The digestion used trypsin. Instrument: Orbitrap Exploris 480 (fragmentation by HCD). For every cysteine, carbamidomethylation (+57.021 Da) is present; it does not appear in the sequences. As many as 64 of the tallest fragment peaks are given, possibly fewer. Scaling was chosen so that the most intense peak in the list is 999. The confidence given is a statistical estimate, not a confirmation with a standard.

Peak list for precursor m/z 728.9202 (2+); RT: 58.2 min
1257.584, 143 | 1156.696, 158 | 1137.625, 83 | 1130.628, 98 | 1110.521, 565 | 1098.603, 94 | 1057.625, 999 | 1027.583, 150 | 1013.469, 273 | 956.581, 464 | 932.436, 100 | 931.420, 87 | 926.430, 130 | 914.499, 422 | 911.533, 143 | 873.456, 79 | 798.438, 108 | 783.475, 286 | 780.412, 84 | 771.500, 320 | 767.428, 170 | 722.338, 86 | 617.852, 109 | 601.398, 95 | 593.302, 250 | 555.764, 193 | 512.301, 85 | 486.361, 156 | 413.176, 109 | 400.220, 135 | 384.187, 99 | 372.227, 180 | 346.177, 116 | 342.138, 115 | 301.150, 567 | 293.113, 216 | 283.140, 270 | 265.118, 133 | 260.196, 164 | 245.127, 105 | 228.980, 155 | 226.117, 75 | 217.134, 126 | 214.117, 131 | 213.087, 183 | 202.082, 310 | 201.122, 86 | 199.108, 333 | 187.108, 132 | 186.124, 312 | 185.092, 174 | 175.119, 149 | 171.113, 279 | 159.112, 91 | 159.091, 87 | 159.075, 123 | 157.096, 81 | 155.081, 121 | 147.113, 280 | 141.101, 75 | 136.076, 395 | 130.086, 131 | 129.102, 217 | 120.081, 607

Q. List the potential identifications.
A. VSNVTGQGLN(deam)LLIK
Confidence: 0.99

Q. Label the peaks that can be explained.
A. 129.102 = y1-H2O, 130.086 = y1-NH3, 147.113 = y1, 159.112 = a2, 187.108 = b2, 260.196 = y2, 283.140 = b3-H2O, 301.150 = b3, 372.227 = a4, 400.220 = b4, 486.361 = y4, 601.398 = y5, 771.500 = y7, 956.581 = y9, 1057.625 = y10, 1156.696 = y11

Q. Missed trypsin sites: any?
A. No missed cleavages.